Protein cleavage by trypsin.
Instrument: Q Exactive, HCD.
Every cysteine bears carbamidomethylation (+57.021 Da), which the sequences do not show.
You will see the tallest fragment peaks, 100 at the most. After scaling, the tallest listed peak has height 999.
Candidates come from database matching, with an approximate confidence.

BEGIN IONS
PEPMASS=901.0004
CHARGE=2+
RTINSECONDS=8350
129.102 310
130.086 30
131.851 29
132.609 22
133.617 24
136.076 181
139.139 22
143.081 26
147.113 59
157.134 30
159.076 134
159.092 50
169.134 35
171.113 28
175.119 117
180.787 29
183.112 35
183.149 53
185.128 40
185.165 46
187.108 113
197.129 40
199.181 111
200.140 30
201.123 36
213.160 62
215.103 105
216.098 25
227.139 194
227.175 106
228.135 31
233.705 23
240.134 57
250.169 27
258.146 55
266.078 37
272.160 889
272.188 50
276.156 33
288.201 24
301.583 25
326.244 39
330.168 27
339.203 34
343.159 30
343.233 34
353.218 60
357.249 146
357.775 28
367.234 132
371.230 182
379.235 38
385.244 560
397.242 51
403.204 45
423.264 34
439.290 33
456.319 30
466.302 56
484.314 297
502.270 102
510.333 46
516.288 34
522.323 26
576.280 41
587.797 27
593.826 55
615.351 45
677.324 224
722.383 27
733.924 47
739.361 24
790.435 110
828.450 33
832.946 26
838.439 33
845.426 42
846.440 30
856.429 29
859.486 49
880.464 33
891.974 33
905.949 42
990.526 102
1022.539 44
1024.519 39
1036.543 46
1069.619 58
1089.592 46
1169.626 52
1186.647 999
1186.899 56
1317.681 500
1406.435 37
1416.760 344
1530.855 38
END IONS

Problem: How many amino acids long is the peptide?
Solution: 16 amino acid residues.

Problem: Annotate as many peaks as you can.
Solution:
| m/z | ion |
|---|---|
| 1186.65 | y10 |
| 272.16 | b3 |
| 385.24 | b4 |
| 1317.68 | y11 |
| 1416.76 | y12 |
| 129.10 | y1-H2O |
| 484.31 | b5 |
| 677.32 | y5 |
| 357.25 | a4 |
| 159.08 | b2 |
| 367.23 | b4-H2O |
| 187.11 | int(VS) |
| 199.18 | int(LI-CO) |
| 227.18 | int(LI) |
| 990.53 | y8 |
| 213.16 | int(IV) |
| 147.11 | y1 |
| 466.30 | b5-H2O |
| 593.83 | y10^2 |
| 258.15 | y2-H2O |
| 1169.63 | y10-NH3 |
| 397.24 | int(PVSL) |
| 159.09 | immonium W |
| 185.17 | int(IV-CO) |
| 1089.59 | y9 |
| 615.35 | b6 |
| 576.28 | y4 |
| 185.13 | int(AL) |
| 197.13 | int(PV) |
| 326.24 | int(LIV) |
| 201.12 | int(SL) |
| 183.11 | int(SL-H2O) |
| 169.13 | int(PV-CO) |
| 276.16 | y2 |
| 456.32 | a5 |
| 130.09 | y1-NH3 |
| 157.13 | int(AL-CO) |
| 216.10 | int(TN) |

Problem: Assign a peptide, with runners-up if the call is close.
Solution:
- SALIVMPVSLITNWEK (0.99)